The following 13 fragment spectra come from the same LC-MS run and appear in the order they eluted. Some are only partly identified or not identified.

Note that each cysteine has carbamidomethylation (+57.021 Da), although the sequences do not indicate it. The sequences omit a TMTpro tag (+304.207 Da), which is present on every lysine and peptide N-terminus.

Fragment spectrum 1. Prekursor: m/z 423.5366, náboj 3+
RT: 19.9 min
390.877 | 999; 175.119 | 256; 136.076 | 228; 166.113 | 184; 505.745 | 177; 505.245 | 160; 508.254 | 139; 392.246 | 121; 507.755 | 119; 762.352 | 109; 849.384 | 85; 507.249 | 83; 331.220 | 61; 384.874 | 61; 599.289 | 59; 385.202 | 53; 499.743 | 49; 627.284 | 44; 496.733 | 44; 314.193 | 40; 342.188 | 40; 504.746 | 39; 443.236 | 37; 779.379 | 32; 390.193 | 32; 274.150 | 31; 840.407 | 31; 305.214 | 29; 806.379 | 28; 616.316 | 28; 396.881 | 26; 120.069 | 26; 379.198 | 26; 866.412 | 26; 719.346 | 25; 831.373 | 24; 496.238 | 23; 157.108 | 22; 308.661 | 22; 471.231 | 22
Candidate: SYS[+79.9663]SERR (0.90) / SYSS[+79.9663]ERR (0.05)
These differ only in where the modification sits.
Explained peaks for the first candidate:
390.877 | 999 = parent-H3PO4^3; 175.119 | 256 = y1; 136.076 | 228 = imm Y; 166.113 | 184 = y2^2; 505.745 | 177 = unknown; 505.245 | 160 = unknown; 508.254 | 139 = unknown; 392.246 | 121 = b1; 507.755 | 119 = unknown; 762.352 | 109 = unknown; 849.384 | 85 = unknown; 507.249 | 83 = unknown; 331.220 | 61 = y2; 384.874 | 61 = unknown; 599.289 | 59 = unknown; 385.202 | 53 = unknown; 499.743 | 49 = unknown; 627.284 | 44 = unknown; 496.733 | 44 = unknown; 314.193 | 40 = y2-NH3; 342.188 | 40 = unknown; 504.746 | 39 = unknown; 443.236 | 37 = y3-NH3; 779.379 | 32 = y6-H3PO4; 390.193 | 32 = y6-H3PO4^2; 274.150 | 31 = y4^2; 840.407 | 31 = b5-H3PO4; 305.214 | 29 = intact tag; 806.379 | 28 = unknown; 616.316 | 28 = y5-H3PO4; 396.881 | 26 = unknown; 120.069 | 26 = unknown; 379.198 | 26 = unknown; 866.412 | 26 = unknown; 719.346 | 25 = unknown; 831.373 | 24 = unknown; 496.238 | 23 = unknown; 157.108 | 22 = y1-H2O; 308.661 | 22 = y5-H3PO4^2; 471.231 | 22 = unknown

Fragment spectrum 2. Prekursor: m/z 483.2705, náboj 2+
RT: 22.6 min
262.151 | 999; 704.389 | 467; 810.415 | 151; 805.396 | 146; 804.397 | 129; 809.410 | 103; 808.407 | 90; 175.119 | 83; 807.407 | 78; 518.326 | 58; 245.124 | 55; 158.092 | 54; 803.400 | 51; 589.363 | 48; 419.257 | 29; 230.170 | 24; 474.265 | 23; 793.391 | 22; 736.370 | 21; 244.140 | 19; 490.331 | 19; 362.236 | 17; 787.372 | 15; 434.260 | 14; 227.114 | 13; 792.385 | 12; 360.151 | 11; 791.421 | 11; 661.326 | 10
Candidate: GGVADSR (0.99)
Explained peaks:
262.151 | 999 = y2; 704.389 | 467 = b5; 810.415 | 151 = unknown; 805.396 | 146 = unknown; 804.397 | 129 = unknown; 809.410 | 103 = unknown; 808.407 | 90 = unknown; 175.119 | 83 = y1; 807.407 | 78 = unknown; 518.326 | 58 = b3; 245.124 | 55 = y2-NH3; 158.092 | 54 = y1-NH3; 803.400 | 51 = unknown; 589.363 | 48 = b4; 419.257 | 29 = b2; 230.170 | 24 = unknown; 474.265 | 23 = parent-H2O^2; 793.391 | 22 = unknown; 736.370 | 21 = unknown; 244.140 | 19 = y2-H2O; 490.331 | 19 = a3; 362.236 | 17 = b1; 787.372 | 15 = unknown; 434.260 | 14 = unknown; 227.114 | 13 = unknown; 792.385 | 12 = unknown; 360.151 | 11 = y3-NH3; 791.421 | 11 = b6; 661.326 | 10 = unknown

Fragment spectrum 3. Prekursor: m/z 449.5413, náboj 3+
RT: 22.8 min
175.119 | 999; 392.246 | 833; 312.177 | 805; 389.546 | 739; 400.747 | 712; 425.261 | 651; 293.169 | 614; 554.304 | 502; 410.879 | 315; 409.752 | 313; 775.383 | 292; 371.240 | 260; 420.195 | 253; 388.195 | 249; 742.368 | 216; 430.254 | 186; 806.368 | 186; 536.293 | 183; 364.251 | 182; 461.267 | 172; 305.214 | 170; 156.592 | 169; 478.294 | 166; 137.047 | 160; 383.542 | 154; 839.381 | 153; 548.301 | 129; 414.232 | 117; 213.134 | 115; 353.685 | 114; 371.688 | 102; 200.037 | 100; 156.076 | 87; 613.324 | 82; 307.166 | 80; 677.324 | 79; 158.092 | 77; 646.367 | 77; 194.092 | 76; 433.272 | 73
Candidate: SS[+79.9663]SM[+15.9949]ELHR (0.65) / SSS[+79.9663]M[+15.9949]ELHR (0.30)
These differ only in where the modification sits.
Explained peaks for the first candidate:
175.119 | 999 = y1; 392.246 | 833 = b1; 312.177 | 805 = y2; 389.546 | 739 = unknown; 400.747 | 712 = unknown; 425.261 | 651 = y3; 293.169 | 614 = unknown; 554.304 | 502 = y4; 410.879 | 315 = unknown; 409.752 | 313 = unknown; 775.383 | 292 = unknown; 371.240 | 260 = unknown; 420.195 | 253 = unknown; 388.195 | 249 = unknown; 742.368 | 216 = unknown; 430.254 | 186 = unknown; 806.368 | 186 = unknown; 536.293 | 183 = y4-H2O; 364.251 | 182 = a1; 461.267 | 172 = b2-H3PO4; 305.214 | 170 = intact tag; 156.592 | 169 = y2^2; 478.294 | 166 = unknown; 137.047 | 160 = unknown; 383.542 | 154 = unknown; 839.381 | 153 = unknown; 548.301 | 129 = b3-H3PO4; 414.232 | 117 = unknown; 213.134 | 115 = y3^2; 353.685 | 114 = unknown; 371.688 | 102 = unknown; 200.037 | 100 = unknown; 156.076 | 87 = unknown; 613.324 | 82 = unknown; 307.166 | 80 = unknown; 677.324 | 79 = unknown; 158.092 | 77 = y1-NH3; 646.367 | 77 = unknown; 194.092 | 76 = unknown; 433.272 | 73 = unknown

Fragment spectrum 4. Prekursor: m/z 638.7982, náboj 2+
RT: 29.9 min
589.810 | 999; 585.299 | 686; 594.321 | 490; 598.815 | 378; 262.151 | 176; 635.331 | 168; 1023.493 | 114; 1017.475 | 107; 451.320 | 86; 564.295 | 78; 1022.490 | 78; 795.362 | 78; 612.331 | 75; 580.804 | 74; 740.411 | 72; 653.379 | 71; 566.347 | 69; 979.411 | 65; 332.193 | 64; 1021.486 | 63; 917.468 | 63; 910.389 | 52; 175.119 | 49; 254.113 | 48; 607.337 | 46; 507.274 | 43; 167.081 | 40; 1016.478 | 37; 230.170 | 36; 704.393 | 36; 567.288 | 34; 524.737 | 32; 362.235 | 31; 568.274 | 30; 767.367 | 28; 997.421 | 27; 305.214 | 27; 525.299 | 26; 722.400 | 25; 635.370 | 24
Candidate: GYS[+79.9663]PPESR (0.99)
Explained peaks:
589.810 | 999 = parent-H3PO4^2; 585.299 | 686 = y5; 594.321 | 490 = b3-H3PO4; 598.815 | 378 = unknown; 262.151 | 176 = y2; 635.331 | 168 = unknown; 1023.493 | 114 = unknown; 1017.475 | 107 = unknown; 451.320 | 86 = unknown; 564.295 | 78 = unknown; 1022.490 | 78 = unknown; 795.362 | 78 = unknown; 612.331 | 75 = unknown; 580.804 | 74 = unknown; 740.411 | 72 = unknown; 653.379 | 71 = unknown; 566.347 | 69 = unknown; 979.411 | 65 = unknown; 332.193 | 64 = unknown; 1021.486 | 63 = unknown; 917.468 | 63 = b6-H3PO4; 910.389 | 52 = unknown; 175.119 | 49 = y1; 254.113 | 48 = unknown; 607.337 | 46 = unknown; 507.274 | 43 = unknown; 167.081 | 40 = unknown; 1016.478 | 37 = unknown; 230.170 | 36 = unknown; 704.393 | 36 = unknown; 567.288 | 34 = y5-H2O; 524.737 | 32 = unknown; 362.235 | 31 = b1; 568.274 | 30 = y5-NH3; 767.367 | 28 = unknown; 997.421 | 27 = unknown; 305.214 | 27 = intact tag; 525.299 | 26 = b2; 722.400 | 25 = unknown; 635.370 | 24 = unknown

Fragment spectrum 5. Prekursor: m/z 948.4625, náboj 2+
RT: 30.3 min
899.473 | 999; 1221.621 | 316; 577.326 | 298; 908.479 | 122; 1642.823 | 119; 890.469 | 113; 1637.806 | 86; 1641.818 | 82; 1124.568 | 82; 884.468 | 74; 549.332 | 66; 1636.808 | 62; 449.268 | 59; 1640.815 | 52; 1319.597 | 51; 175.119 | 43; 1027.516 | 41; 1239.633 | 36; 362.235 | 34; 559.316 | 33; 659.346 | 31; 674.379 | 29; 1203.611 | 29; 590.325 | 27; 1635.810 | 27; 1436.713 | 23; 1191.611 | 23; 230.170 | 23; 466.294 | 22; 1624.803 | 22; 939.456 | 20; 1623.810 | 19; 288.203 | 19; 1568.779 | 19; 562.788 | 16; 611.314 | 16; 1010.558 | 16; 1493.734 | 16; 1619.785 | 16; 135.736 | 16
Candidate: GSQPPPAAES[+79.9663]QSSLR (0.90)
Explained peaks:
899.473 | 999 = parent-H3PO4^2; 1221.621 | 316 = y12-H3PO4; 577.326 | 298 = b3; 908.479 | 122 = unknown; 1642.823 | 119 = unknown; 890.469 | 113 = unknown; 1637.806 | 86 = unknown; 1641.818 | 82 = unknown; 1124.568 | 82 = y11-H3PO4; 884.468 | 74 = unknown; 549.332 | 66 = a3; 1636.808 | 62 = unknown; 449.268 | 59 = b2; 1640.815 | 52 = unknown; 1319.597 | 51 = y12; 175.119 | 43 = y1; 1027.516 | 41 = y10-H3PO4; 1239.633 | 36 = unknown; 362.235 | 34 = b1; 559.316 | 33 = b3-H2O; 659.346 | 31 = y6-H3PO4; 674.379 | 29 = b4; 1203.611 | 29 = unknown; 590.325 | 27 = y5; 1635.810 | 27 = unknown; 1436.713 | 23 = y14-H3PO4; 1191.611 | 23 = unknown; 230.170 | 23 = unknown; 466.294 | 22 = unknown; 1624.803 | 22 = unknown; 939.456 | 20 = parent-H2O^2; 1623.810 | 19 = unknown; 288.203 | 19 = y2; 1568.779 | 19 = unknown; 562.788 | 16 = y11-H3PO4^2; 611.314 | 16 = y12-H3PO4^2; 1010.558 | 16 = b8; 1493.734 | 16 = unknown; 1619.785 | 16 = unknown; 135.736 | 16 = unknown

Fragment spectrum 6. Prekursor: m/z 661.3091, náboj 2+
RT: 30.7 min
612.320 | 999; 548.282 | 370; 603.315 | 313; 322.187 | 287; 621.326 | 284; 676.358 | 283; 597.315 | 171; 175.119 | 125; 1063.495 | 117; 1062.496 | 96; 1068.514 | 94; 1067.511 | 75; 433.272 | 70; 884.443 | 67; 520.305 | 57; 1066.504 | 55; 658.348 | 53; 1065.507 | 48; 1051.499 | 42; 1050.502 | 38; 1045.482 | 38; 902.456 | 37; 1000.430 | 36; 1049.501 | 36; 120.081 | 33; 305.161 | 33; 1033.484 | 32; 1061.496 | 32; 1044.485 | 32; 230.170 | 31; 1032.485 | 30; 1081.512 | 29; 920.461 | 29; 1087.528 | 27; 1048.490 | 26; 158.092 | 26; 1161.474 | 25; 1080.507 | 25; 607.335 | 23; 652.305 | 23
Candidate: QSSS[+79.9663]PEFR (0.99)
Explained peaks:
612.320 | 999 = parent-H3PO4^2; 548.282 | 370 = y4; 603.315 | 313 = unknown; 322.187 | 287 = y2; 621.326 | 284 = unknown; 676.358 | 283 = b4-H3PO4; 597.315 | 171 = unknown; 175.119 | 125 = y1; 1063.495 | 117 = unknown; 1062.496 | 96 = unknown; 1068.514 | 94 = unknown; 1067.511 | 75 = unknown; 433.272 | 70 = b1; 884.443 | 67 = unknown; 520.305 | 57 = b2; 1066.504 | 55 = unknown; 658.348 | 53 = unknown; 1065.507 | 48 = unknown; 1051.499 | 42 = unknown; 1050.502 | 38 = unknown; 1045.482 | 38 = unknown; 902.456 | 37 = b6-H3PO4; 1000.430 | 36 = b6; 1049.501 | 36 = unknown; 120.081 | 33 = imm F; 305.161 | 33 = y2-NH3; 1033.484 | 32 = unknown; 1061.496 | 32 = unknown; 1044.485 | 32 = unknown; 230.170 | 31 = unknown; 1032.485 | 30 = unknown; 1081.512 | 29 = unknown; 920.461 | 29 = unknown; 1087.528 | 27 = unknown; 1048.490 | 26 = unknown; 158.092 | 26 = y1-NH3; 1161.474 | 25 = unknown; 1080.507 | 25 = unknown; 607.335 | 23 = b3; 652.305 | 23 = parent-H2O^2

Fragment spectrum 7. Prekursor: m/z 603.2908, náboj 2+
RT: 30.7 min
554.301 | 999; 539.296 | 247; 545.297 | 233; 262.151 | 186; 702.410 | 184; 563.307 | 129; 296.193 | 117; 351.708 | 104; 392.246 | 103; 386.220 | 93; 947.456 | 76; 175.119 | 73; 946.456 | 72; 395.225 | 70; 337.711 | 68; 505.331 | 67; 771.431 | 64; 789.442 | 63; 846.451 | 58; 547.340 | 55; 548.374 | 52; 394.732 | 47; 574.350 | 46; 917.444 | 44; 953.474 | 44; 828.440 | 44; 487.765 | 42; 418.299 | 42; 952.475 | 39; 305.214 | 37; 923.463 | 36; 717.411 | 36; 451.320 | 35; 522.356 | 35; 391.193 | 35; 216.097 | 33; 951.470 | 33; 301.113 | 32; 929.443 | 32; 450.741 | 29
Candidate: LES[+79.9663]TESR (0.60) / LEST[+79.9663]ESR (0.35)
These differ only in where the modification sits.
Explained peaks for the first candidate:
554.301 | 999 = parent-H3PO4^2; 539.296 | 247 = unknown; 545.297 | 233 = unknown; 262.151 | 186 = y2; 702.410 | 184 = unknown; 563.307 | 129 = unknown; 296.193 | 117 = unknown; 351.708 | 104 = unknown; 392.246 | 103 = unknown; 386.220 | 93 = unknown; 947.456 | 76 = unknown; 175.119 | 73 = y1; 946.456 | 72 = unknown; 395.225 | 70 = unknown; 337.711 | 68 = unknown; 505.331 | 67 = unknown; 771.431 | 64 = unknown; 789.442 | 63 = unknown; 846.451 | 58 = b5-H3PO4; 547.340 | 55 = b2; 548.374 | 52 = unknown; 394.732 | 47 = unknown; 574.350 | 46 = unknown; 917.444 | 44 = unknown; 953.474 | 44 = unknown; 828.440 | 44 = unknown; 487.765 | 42 = unknown; 418.299 | 42 = b1; 952.475 | 39 = unknown; 305.214 | 37 = intact tag; 923.463 | 36 = unknown; 717.411 | 36 = b4-H3PO4; 451.320 | 35 = unknown; 522.356 | 35 = unknown; 391.193 | 35 = y3; 216.097 | 33 = unknown; 951.470 | 33 = unknown; 301.113 | 32 = unknown; 929.443 | 32 = unknown; 450.741 | 29 = unknown

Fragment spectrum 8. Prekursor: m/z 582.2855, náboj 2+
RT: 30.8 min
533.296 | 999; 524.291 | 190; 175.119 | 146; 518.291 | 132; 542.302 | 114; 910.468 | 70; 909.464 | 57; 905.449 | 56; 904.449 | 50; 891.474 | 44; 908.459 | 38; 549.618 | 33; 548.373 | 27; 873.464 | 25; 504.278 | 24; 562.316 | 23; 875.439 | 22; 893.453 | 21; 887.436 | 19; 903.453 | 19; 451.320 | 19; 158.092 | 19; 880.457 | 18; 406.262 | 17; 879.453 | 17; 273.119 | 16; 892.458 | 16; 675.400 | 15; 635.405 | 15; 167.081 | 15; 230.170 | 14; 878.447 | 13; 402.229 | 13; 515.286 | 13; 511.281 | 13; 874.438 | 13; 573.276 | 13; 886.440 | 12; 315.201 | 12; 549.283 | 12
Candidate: TSS[+79.9663]LTDR (0.50) / TS[+79.9663]SLTDR (0.45)
These differ only in where the modification sits.
Explained peaks for the first candidate:
533.296 | 999 = parent-H3PO4^2; 524.291 | 190 = unknown; 175.119 | 146 = y1; 518.291 | 132 = unknown; 542.302 | 114 = unknown; 910.468 | 70 = unknown; 909.464 | 57 = unknown; 905.449 | 56 = unknown; 904.449 | 50 = unknown; 891.474 | 44 = b6-H3PO4; 908.459 | 38 = unknown; 549.618 | 33 = unknown; 548.373 | 27 = unknown; 873.464 | 25 = unknown; 504.278 | 24 = y4; 562.316 | 23 = b3-H3PO4; 875.439 | 22 = unknown; 893.453 | 21 = unknown; 887.436 | 19 = unknown; 903.453 | 19 = unknown; 451.320 | 19 = unknown; 158.092 | 19 = y1-NH3; 880.457 | 18 = unknown; 406.262 | 17 = b1; 879.453 | 17 = unknown; 273.119 | 16 = y2-NH3; 892.458 | 16 = unknown; 675.400 | 15 = b4-H3PO4; 635.405 | 15 = unknown; 167.081 | 15 = unknown; 230.170 | 14 = unknown; 878.447 | 13 = unknown; 402.229 | 13 = unknown; 515.286 | 13 = unknown; 511.281 | 13 = unknown; 874.438 | 13 = b5; 573.276 | 13 = parent-H2O^2; 886.440 | 12 = unknown; 315.201 | 12 = unknown; 549.283 | 12 = unknown

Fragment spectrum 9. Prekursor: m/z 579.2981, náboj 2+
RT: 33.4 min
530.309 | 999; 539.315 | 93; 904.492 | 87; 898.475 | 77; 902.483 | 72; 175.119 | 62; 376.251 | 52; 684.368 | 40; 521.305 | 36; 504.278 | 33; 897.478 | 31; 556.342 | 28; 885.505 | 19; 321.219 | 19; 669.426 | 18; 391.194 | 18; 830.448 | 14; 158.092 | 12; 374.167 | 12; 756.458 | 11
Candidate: APT[+79.9663]ISER (0.99)
Explained peaks:
530.309 | 999 = parent-H3PO4^2; 539.315 | 93 = unknown; 904.492 | 87 = unknown; 898.475 | 77 = unknown; 902.483 | 72 = unknown; 175.119 | 62 = y1; 376.251 | 52 = b1; 684.368 | 40 = y6-H3PO4; 521.305 | 36 = unknown; 504.278 | 33 = y4; 897.478 | 31 = unknown; 556.342 | 28 = b3-H3PO4; 885.505 | 19 = b6-H3PO4; 321.219 | 19 = unknown; 669.426 | 18 = b4-H3PO4; 391.194 | 18 = y3; 830.448 | 14 = unknown; 158.092 | 12 = y1-NH3; 374.167 | 12 = y3-NH3; 756.458 | 11 = b5-H3PO4

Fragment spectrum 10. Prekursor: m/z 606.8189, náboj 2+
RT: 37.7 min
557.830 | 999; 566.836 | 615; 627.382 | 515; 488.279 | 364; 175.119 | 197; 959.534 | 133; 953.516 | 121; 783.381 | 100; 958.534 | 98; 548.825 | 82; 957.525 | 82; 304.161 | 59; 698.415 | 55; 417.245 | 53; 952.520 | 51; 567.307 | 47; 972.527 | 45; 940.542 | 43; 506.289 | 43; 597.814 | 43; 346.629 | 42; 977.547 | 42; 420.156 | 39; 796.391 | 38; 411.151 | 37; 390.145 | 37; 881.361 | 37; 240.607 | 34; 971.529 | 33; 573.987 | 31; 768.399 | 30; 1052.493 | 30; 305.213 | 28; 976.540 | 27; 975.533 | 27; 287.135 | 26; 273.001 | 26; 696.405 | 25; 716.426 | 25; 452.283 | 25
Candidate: NS[+79.9663]PLLER (0.99)
Explained peaks:
557.830 | 999 = parent-H3PO4^2; 566.836 | 615 = unknown; 627.382 | 515 = y5; 488.279 | 364 = b2-H3PO4; 175.119 | 197 = y1; 959.534 | 133 = unknown; 953.516 | 121 = unknown; 783.381 | 100 = unknown; 958.534 | 98 = unknown; 548.825 | 82 = unknown; 957.525 | 82 = unknown; 304.161 | 59 = y2; 698.415 | 55 = b4-H3PO4; 417.245 | 53 = y3; 952.520 | 51 = unknown; 567.307 | 47 = unknown; 972.527 | 45 = unknown; 940.542 | 43 = b6-H3PO4; 506.289 | 43 = unknown; 597.814 | 43 = parent-H2O^2; 346.629 | 42 = unknown; 977.547 | 42 = unknown; 420.156 | 39 = unknown; 796.391 | 38 = b4; 411.151 | 37 = unknown; 390.145 | 37 = unknown; 881.361 | 37 = unknown; 240.607 | 34 = unknown; 971.529 | 33 = unknown; 573.987 | 31 = unknown; 768.399 | 30 = a4; 1052.493 | 30 = unknown; 305.213 | 28 = intact tag; 976.540 | 27 = unknown; 975.533 | 27 = unknown; 287.135 | 26 = y2-NH3; 273.001 | 26 = unknown; 696.405 | 25 = y6-H3PO4; 716.426 | 25 = unknown; 452.283 | 25 = unknown

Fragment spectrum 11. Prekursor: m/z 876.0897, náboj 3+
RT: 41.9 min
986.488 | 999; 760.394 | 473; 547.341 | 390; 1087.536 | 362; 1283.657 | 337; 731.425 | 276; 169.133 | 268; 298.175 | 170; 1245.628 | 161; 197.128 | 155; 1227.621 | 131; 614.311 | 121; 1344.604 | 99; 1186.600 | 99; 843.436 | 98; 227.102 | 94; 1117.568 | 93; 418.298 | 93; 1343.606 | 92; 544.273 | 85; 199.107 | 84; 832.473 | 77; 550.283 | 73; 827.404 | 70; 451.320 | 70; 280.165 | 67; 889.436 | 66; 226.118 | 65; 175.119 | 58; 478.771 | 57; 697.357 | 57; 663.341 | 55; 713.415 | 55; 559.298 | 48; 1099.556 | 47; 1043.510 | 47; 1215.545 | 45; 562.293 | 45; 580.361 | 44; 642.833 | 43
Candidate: LEPSTS[+79.9663]TDQPVTPEPTSQATR (0.70) / LEPSTST[+79.9663]DQPVTPEPTSQATR (0.25)
These differ only in where the modification sits.
Explained peaks for the first candidate:
986.488 | 999 = y9; 760.394 | 473 = y7; 547.341 | 390 = b2; 1087.536 | 362 = y10; 1283.657 | 337 = y12; 731.425 | 276 = b4; 169.133 | 268 = internal PV-CO; 298.175 | 170 = internal PVT; 1245.628 | 161 = b9-H3PO4; 197.128 | 155 = internal PV; 1227.621 | 131 = unknown; 614.311 | 121 = unknown; 1344.604 | 99 = b9 13C; 1186.600 | 99 = y11; 843.436 | 98 = parent-H3PO4^3; 227.102 | 94 = internal EP; 1117.568 | 93 = b8-H3PO4; 418.298 | 93 = b1; 1343.606 | 92 = b9; 544.273 | 85 = y10^2; 199.107 | 84 = internal TP; 832.473 | 77 = b5; 550.283 | 73 = unknown; 827.404 | 70 = unknown; 451.320 | 70 = unknown; 280.165 | 67 = internal PVT-H2O; 889.436 | 66 = y8; 226.118 | 65 = internal QP; 175.119 | 58 = y1; 478.771 | 57 = unknown; 697.357 | 57 = y13-H2O^2; 663.341 | 55 = y6; 713.415 | 55 = b4-H2O; 559.298 | 48 = unknown; 1099.556 | 47 = unknown; 1043.510 | 47 = unknown; 1215.545 | 45 = b8; 562.293 | 45 = y5; 580.361 | 44 = unknown; 642.833 | 43 = unknown

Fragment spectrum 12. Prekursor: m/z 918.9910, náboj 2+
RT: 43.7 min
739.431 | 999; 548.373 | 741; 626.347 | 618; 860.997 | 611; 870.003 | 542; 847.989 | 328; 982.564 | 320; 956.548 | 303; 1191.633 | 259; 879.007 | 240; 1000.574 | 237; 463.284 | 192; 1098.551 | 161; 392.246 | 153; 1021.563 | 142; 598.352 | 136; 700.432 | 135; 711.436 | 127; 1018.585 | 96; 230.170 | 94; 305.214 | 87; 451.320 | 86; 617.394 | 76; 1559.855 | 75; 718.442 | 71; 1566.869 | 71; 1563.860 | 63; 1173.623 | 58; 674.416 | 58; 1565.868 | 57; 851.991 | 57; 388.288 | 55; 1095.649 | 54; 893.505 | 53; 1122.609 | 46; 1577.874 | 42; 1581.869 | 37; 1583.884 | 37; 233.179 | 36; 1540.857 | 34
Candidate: SAYLPGQTS[+79.9663]PK (0.99)
Explained peaks:
739.431 | 999 = b4; 548.373 | 741 = y2; 626.347 | 618 = b3; 860.997 | 611 = unknown; 870.003 | 542 = parent-H3PO4^2; 847.989 | 328 = unknown; 982.564 | 320 = unknown; 956.548 | 303 = unknown; 1191.633 | 259 = b9-H3PO4; 879.007 | 240 = unknown; 1000.574 | 237 = y7-H3PO4; 463.284 | 192 = b2; 1098.551 | 161 = y7; 392.246 | 153 = b1; 1021.563 | 142 = b7; 598.352 | 136 = a3; 700.432 | 135 = unknown; 711.436 | 127 = a4; 1018.585 | 96 = unknown; 230.170 | 94 = unknown; 305.214 | 87 = intact tag; 451.320 | 86 = y1; 617.394 | 76 = y3-H3PO4; 1559.855 | 75 = unknown; 718.442 | 71 = y4-H3PO4; 1566.869 | 71 = unknown; 1563.860 | 63 = unknown; 1173.623 | 58 = unknown; 674.416 | 58 = unknown; 1565.868 | 57 = unknown; 851.991 | 57 = unknown; 388.288 | 55 = unknown; 1095.649 | 54 = unknown; 893.505 | 53 = b6; 1122.609 | 46 = b8; 1577.874 | 42 = unknown; 1581.869 | 37 = unknown; 1583.884 | 37 = unknown; 233.179 | 36 = unknown; 1540.857 | 34 = unknown

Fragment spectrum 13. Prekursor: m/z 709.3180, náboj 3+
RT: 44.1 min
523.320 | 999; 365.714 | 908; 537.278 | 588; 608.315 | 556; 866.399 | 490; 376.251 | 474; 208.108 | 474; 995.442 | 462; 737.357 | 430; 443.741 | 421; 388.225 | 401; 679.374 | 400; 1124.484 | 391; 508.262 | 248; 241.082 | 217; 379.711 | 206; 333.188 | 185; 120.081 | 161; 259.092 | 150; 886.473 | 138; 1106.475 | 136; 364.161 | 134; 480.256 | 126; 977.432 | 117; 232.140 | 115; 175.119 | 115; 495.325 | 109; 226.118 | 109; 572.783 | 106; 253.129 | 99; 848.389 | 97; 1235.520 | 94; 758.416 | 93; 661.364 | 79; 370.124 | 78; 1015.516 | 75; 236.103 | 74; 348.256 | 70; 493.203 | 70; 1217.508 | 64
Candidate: AFSS[+79.9663]PQEEEEAGFTGR (0.75) / AFS[+79.9663]SPQEEEEAGFTGR (0.25)
These differ only in where the modification sits.
Explained peaks for the first candidate:
523.320 | 999 = b2; 365.714 | 908 = unknown; 537.278 | 588 = y5; 608.315 | 556 = y6; 866.399 | 490 = y8; 376.251 | 474 = b1; 208.108 | 474 = unknown; 995.442 | 462 = y9; 737.357 | 430 = y7; 443.741 | 421 = unknown; 388.225 | 401 = unknown; 679.374 | 400 = b4-H3PO4; 1124.484 | 391 = y10; 508.262 | 248 = unknown; 241.082 | 217 = internal EE-H2O; 379.711 | 206 = unknown; 333.188 | 185 = y3; 120.081 | 161 = imm F; 259.092 | 150 = internal EE; 886.473 | 138 = unknown; 1106.475 | 136 = y10-H2O; 364.161 | 134 = unknown; 480.256 | 126 = y4; 977.432 | 117 = y9-H2O; 232.140 | 115 = y2; 175.119 | 115 = y1; 495.325 | 109 = a2; 226.118 | 109 = internal PQ; 572.783 | 106 = unknown; 253.129 | 99 = unknown; 848.389 | 97 = y8-H2O; 1235.520 | 94 = y11-NH3; 758.416 | 93 = unknown; 661.364 | 79 = unknown; 370.124 | 78 = unknown; 1015.516 | 75 = unknown; 236.103 | 74 = unknown; 348.256 | 70 = a1; 493.203 | 70 = unknown; 1217.508 | 64 = unknown

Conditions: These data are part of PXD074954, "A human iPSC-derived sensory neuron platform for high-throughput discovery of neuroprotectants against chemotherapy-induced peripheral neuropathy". The sample was prepared from Homo sapiens. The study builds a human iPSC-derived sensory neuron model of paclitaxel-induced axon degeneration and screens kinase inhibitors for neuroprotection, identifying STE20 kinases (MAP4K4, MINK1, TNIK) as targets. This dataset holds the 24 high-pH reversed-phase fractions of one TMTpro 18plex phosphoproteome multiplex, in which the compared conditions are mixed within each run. Conditions of this sample: run type: fraction series; extract: Fe-NTA phosphopeptide enrichment; fraction: 19. The proteins were cleaved with trypsin. MS2 spectra: HCD, acquired on Orbitrap Ascend.